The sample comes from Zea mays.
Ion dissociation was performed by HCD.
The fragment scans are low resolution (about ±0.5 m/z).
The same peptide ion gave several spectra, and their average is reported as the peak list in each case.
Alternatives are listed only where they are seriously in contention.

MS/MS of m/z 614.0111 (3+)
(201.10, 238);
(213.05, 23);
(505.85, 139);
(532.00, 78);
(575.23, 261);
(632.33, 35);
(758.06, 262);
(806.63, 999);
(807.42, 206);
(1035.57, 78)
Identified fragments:
1035.57 → y9
758.06 → y13 2+
505.85 → y13 3+
806.63 → y14 2+ +P
575.23 → y15-H2O 3+
632.33 → b6-NH3
201.10 → a2
Proposed peptide: VEPSHVRPGIHELLTR, 60%; something unlisted, 40%